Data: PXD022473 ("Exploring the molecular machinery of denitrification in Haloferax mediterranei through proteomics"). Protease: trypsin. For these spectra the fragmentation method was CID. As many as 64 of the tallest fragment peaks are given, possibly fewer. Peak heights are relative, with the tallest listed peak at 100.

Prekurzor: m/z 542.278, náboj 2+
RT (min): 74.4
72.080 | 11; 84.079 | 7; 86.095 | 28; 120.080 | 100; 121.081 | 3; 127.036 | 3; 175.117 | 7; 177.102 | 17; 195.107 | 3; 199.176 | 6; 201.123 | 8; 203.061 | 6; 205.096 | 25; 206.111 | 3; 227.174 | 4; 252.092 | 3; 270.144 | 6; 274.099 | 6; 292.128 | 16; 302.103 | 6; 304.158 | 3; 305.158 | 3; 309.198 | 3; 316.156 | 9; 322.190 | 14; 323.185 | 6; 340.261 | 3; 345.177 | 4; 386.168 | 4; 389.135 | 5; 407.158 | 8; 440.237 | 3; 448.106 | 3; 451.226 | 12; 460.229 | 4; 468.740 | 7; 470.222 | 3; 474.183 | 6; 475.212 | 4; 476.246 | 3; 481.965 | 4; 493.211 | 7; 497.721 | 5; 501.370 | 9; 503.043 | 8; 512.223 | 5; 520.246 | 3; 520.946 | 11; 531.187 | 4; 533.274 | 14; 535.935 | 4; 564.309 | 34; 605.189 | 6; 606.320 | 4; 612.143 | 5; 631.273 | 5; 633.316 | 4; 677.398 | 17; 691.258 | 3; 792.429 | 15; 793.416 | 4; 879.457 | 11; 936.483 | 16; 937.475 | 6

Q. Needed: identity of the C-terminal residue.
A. Arginine, symbol R.

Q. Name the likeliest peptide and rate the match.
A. FGSDLLEFR, 99%

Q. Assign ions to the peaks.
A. Imm-L/I (86.095), Imm-F (120.080), y1 (175.117), a2 (177.102), b2 (205.096), LL internal (227.174), b3 (292.128), y2-NH3 (305.158), y2 (322.190), b4 (407.158), y7++ (440.237), y3 (451.226), y8-NH3++ (460.229), y8++ (468.740), b5 (520.246), precursor-H2O++ (533.274), y4 (564.309), b6 (633.316), y5 (677.398), y6 (792.429), y7 (879.457), y8 (936.483)